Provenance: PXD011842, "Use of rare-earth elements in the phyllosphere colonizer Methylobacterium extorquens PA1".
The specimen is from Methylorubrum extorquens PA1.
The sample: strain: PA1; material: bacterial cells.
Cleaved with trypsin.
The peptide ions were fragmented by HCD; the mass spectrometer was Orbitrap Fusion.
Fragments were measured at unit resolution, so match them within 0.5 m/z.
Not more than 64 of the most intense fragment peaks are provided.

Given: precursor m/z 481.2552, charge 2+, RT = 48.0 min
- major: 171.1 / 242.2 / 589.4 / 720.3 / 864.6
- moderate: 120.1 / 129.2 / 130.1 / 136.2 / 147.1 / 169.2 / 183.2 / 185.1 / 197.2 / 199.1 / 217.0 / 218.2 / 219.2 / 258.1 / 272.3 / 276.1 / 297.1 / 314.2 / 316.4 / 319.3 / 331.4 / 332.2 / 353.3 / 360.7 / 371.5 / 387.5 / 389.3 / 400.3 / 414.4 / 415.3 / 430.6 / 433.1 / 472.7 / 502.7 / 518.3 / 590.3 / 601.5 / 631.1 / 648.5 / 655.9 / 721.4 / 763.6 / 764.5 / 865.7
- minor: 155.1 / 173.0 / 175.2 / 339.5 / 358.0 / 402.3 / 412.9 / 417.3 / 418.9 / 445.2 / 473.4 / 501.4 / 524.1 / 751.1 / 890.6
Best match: AGLMAELEK (almost certain)
Intensity explained: 35%
Bonds covered: 8 of 8
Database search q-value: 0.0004
Protein match: Signal recognition particle receptor FtsY (ftsY, A0AAX3W9C2)
Protein positions: 381-389
Species: Methylorubrum extorquens
Measured neutral mass: 960.496 Da
Residues the ladder does not order: none
Peak labels: b2 (129.2) | y1 (147.1) | b3 (242.2) | y2-18 (258.1) | y2 (276.1) | y6^2 (360.7) | y3 (389.3) | y7^2 (417.3) | y4 (518.3) | y5 (589.4) | y5 13C (590.3) | y6 (720.3) | y6 13C (721.4) | y8 (890.6)